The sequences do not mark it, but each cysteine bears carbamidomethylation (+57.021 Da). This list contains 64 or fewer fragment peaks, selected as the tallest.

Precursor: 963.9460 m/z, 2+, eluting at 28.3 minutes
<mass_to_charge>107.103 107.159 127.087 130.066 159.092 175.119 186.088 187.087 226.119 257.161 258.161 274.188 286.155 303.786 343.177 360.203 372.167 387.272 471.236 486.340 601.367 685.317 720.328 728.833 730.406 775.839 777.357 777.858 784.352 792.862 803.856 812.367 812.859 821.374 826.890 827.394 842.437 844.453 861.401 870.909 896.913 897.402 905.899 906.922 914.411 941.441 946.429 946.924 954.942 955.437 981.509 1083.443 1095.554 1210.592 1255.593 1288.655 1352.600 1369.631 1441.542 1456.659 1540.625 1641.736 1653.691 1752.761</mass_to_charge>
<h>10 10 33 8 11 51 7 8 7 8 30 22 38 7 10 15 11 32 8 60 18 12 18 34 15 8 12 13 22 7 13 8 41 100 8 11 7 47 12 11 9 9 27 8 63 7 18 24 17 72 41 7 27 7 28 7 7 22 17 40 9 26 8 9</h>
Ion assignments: 175.119 y1 +R, 274.188 y2 +V, 387.272 y3 +I, 486.340 y4 +V, 601.367 y5 +D, 730.406 y6 +E, 844.453 y7 +N, 981.509 y8 +H, 1095.554 y9 +N, 1255.593 y10 +C, 1369.631 y11 +N, 685.317 y11++, 1456.659 y12 +S, 728.833 y12++, 792.862 y13++ +Q, 1641.736 y14 +G, 821.374 y14++, 914.411 y15++ +W, 286.155 b2 +VW, 343.177 b3 +G, 471.236 b4 +Q, 1083.443 b9, 1441.542 b12 +NED, 1540.625 b13 +V, 1752.761 b15 +IV, 257.161 y2-NH3, 1352.600 y11-NH3, 784.352 y13-NH3++, 812.367 y14-H2O++, 812.859 y14-NH3++, 905.899 y15-NH3++, 258.161 a2, 954.942 p-H2O++, 955.437 p-NH3++, 186.088 GQ internal, 372.167 WGQ internal, 159.092 immonium W
First choice: VWGQSNCNHNEDVIVR
Chance of being right: 0.99
Close rivals: none found
Modifications: only the fixed ones
Chemical formula: C80H123N27O27S
Calculated monoisotopic mass: 1925.8802 Da
Precursor mass error: -1.5 ppm
Matched intensity: 76%
Bond coverage: 15 of 15
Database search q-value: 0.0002
Source protein: Deleted in malignant brain tumors 1 protein-like (LOC116299620, A0A6P8IDD0)
Observed mass: 1925.877 Da

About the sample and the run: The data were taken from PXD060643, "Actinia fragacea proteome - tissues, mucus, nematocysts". Taxonomy: Actinia fragacea. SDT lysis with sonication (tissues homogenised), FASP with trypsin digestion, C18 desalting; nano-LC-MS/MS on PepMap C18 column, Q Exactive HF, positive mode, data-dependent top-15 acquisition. Recorded for this sample: extract: SDT buffer protein extract, trypsin digest. Enzyme: trypsin. Setup: Q Exactive HF, HCD.